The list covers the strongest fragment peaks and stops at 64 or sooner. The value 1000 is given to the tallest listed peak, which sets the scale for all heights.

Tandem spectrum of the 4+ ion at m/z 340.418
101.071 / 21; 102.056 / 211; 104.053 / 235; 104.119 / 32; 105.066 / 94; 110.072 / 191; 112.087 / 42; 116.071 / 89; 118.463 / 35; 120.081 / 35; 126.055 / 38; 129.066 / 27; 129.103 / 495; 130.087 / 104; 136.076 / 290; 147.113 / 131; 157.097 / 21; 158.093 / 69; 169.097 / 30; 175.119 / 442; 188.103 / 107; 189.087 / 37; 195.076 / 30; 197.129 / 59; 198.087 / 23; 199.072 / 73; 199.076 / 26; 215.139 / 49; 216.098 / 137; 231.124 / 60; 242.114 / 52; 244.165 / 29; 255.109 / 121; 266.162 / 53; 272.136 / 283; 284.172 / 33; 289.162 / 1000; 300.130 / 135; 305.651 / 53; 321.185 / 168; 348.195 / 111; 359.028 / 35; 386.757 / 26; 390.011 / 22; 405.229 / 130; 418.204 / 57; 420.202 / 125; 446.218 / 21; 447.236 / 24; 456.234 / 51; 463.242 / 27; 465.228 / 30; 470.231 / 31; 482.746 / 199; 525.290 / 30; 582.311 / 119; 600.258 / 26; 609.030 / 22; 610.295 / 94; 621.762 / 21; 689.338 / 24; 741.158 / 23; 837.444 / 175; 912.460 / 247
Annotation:
175.119	y1
289.162	y2
420.202	y3
216.098	b2
610.295	b5
305.651	b5^2
470.231	b8^2
158.093	y1-NH3
272.136	y2-NH3
198.087	b2-H2O
199.072	b2-NH3
463.242	b4-H2O
188.103	a2
266.162	int(KH)
102.056	imm E
104.053	imm M
110.072	imm H
112.087	imm R-NH3
Peptide matches:
1) NTKHEISEMNR (99%)
Molecular formula: C54H91N19O20S; Backbone bonds with an ion: 5 of 10; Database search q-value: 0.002; Observed mass: 1357.643 Da; Order taken from the database: N1-T2, K3-E5, I6-E8

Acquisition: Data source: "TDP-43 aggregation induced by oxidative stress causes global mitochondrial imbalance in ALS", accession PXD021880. In terms of species, the sample is from Mus musculus. The sample was digested using trypsin. Data were collected on Q Exactive HF. Fragment peaks have been charge-reduced to 1+ wherever their charge could be determined.